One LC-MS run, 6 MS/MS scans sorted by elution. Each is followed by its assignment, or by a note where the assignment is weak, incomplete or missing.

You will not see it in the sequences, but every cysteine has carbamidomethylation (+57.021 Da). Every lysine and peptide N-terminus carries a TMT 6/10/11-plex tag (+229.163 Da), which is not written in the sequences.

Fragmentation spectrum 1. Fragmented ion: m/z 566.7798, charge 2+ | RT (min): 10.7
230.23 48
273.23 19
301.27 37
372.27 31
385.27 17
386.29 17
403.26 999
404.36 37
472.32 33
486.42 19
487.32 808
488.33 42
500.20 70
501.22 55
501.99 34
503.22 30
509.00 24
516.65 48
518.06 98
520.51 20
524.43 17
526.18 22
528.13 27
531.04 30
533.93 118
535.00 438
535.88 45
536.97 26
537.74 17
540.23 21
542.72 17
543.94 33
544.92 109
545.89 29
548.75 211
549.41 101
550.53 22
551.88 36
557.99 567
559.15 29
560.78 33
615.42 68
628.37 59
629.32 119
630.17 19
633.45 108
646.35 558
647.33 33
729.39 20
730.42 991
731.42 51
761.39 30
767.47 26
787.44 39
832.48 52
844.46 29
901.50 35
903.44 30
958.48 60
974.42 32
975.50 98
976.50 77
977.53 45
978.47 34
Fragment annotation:
mz,ion
403.26,y5
646.35,y7
761.39,y8
832.48,y9
301.27,b1
372.27,b2
487.32,b3
615.42,b4
730.42,b5
787.44,b6
844.46,b7
901.50,b8
958.48,b9
628.37,y7-H2O
629.32,y7-NH3
273.23,a1
557.99,prec-H2O++
404.36,y5 M+1
488.33,b3 M+1
630.17,y7-NH3 M+1
647.33,y7 M+1
731.42,b5 M+1
Peptide: AADQN[+0.9840]GGGGR
Match confidence: confident, 99%
Calculated monoisotopic mass: 1131.5472 Da

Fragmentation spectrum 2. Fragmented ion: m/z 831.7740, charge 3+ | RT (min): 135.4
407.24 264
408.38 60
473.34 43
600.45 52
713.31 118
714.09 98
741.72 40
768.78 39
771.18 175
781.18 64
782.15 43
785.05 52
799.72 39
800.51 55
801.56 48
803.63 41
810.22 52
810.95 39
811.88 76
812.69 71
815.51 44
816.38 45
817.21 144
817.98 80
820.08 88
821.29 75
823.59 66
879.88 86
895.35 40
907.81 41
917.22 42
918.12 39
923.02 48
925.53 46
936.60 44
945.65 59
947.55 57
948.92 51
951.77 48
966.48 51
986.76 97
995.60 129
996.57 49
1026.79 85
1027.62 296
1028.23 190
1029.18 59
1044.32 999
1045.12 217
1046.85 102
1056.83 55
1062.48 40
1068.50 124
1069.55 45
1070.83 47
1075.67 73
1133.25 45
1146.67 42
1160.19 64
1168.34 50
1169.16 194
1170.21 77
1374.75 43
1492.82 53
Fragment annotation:
mz,ion
407.24,y3
1068.50,y10
785.05,y14++
947.55,y17++
1046.85,y19++
600.45,b4
925.53,b7
1026.79,b8
986.76,b17++
1044.32,b18++
1160.19,b20++
473.34,a3
713.31,b5 or b11++
408.38,y3 M+1
1069.55,y10 M+1
Peptide: GDVVIVLTGWRPGSGFTN[+0.9840]TMR
Match confidence: fairly confident, 95%
Calculated monoisotopic mass: 2492.3049 Da

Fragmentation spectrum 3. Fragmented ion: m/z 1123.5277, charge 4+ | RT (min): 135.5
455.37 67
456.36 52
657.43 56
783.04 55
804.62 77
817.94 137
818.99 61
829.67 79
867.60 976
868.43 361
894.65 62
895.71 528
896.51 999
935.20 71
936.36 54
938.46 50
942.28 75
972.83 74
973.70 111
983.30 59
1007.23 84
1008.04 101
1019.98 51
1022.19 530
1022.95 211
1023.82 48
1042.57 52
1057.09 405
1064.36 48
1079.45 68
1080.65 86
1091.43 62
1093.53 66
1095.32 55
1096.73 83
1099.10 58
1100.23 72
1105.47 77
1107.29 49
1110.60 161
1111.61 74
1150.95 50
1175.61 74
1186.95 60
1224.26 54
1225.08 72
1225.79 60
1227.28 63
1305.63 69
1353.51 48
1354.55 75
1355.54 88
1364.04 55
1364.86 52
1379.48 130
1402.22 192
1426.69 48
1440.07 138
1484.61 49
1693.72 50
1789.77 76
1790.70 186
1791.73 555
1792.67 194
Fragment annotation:
mz,ion
657.43,y5
804.62,y6
1175.61,y9
1379.48,y23++
817.94,b13++
867.60,b14++
1022.19,b17++
1110.60,y18-H2O++
Peptide: AADDREEDGCSQAVPLVPLTEENEEAMENEQFQQLLR isolated at M+1
Match confidence: tentative, 40%
Competing matches: AADDREEDGCSQAVPLVPLTEENEEAMEN[+0.9840]EQFQQLLR, doubtful, 10%; none of these, tentative, 50%
Deamidation and a 13C precursor both add about 1 Da.

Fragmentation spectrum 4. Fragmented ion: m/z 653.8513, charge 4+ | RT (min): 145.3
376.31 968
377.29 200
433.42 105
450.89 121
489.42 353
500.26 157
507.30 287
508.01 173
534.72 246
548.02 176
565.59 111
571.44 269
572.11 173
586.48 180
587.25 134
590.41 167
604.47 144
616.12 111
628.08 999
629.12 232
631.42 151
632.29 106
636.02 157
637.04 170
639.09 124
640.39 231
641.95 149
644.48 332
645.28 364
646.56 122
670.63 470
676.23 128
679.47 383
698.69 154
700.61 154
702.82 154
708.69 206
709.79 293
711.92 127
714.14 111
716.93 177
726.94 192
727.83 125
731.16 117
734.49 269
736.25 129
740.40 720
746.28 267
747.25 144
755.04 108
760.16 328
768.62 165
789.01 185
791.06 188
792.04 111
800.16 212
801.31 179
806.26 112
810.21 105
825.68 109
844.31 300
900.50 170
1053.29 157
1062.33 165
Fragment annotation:
mz,ion
376.31,y1
489.42,y2
590.41,y3
679.47,y9++
800.16,y11++
500.26,b3
900.50,b7
571.44,b9++
628.08,b10++
760.16,b12++
1062.33,b17++
377.29,y1 M+1
Peptide: GNVPSSELQIYTWMDATLK isolated at M+1
Match confidence: fairly confident, 90%
Calculated monoisotopic mass: 2610.3769 Da

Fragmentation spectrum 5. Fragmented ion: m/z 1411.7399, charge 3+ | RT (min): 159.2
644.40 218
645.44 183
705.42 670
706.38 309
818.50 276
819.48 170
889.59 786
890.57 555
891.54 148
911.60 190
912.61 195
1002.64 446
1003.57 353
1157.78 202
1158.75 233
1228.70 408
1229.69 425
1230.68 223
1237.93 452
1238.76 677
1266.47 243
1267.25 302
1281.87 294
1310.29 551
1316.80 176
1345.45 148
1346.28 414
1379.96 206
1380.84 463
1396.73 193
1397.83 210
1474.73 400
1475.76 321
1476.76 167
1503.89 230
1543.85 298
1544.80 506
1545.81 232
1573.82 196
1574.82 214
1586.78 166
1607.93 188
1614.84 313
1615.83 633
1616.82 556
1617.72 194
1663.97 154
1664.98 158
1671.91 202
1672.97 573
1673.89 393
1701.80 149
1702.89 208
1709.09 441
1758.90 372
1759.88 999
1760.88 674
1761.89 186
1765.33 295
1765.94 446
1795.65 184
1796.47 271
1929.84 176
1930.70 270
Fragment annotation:
mz,ion
705.42,y4
818.50,y5
889.59,y6
1002.64,y7
1474.73,y11
1573.82,y12
1701.80,y13
1237.93,y20++
1345.45,y23++
644.40,b3
911.60,b6
1157.78,b8
1228.70,b9
1543.85,b12
1614.84,b13
1671.91,b14
1758.90,b15
1266.47,b22++
1379.96,b24++
1615.83,b28++
1396.73,b11-H2O
706.38,y4 M+1
819.48,y5 M+1
890.57,y6 M+1
1003.57,y7 M+1
1475.76,y11 M+1
1574.82,y12 M+1
Peptide: WDIPGIFVASVEAGSPAEFSQLQVDDEIIAINNTK isolated at M+1
Match confidence: doubtful, 30%
Competing matches: WDIPGIFVASVEAGSPAEFSQLQ[+0.9840]VDDEIIAINNTK, doubtful, 20%; WDIPGIFVASVEAGSPAEFSQ[+0.9840]LQVDDEIIAINNTK, doubtful, 15%; WDIPGIFVASVEAGSPAEFSQLQVDDEIIAIN[+0.9840]NTK, doubtful, 10%; none of these, doubtful, 25%

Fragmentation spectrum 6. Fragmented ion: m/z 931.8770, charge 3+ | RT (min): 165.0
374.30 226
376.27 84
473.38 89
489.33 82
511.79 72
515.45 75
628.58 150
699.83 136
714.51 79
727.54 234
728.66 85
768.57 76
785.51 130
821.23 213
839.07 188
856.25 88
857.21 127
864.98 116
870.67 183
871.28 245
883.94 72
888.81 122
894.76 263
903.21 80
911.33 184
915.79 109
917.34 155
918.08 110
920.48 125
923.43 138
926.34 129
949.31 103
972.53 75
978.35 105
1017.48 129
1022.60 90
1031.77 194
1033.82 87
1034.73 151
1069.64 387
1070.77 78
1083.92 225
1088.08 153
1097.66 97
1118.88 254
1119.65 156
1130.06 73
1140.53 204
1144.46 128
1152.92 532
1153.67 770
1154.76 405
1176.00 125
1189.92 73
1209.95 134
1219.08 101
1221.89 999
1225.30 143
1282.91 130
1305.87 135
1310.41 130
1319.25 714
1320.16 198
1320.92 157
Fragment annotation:
mz,ion
376.27,y1
489.33,y2
1118.88,y9
821.23,y13++
1083.92,y18++
1140.53,y19++
1176.00,y20++
1225.30,y21++
515.45,b3
628.58,b4
727.54,b5
1152.92,b20++
1209.95,b21++
1144.46,b20-H2O++
728.66,b5 M+1
Peptide: DVALVLTVLLEEETLGTSLGLK with a sodium ion in place of a proton (+21.982 Da); the site is not settled
Match confidence: fairly confident, 90%

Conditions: Taxon: Homo sapiens. The peptides result from digestion with trypsin. Mass spectrometer Orbitrap Fusion Lumos, fragmentation CID. Fragment tolerance: 0.5 m/z.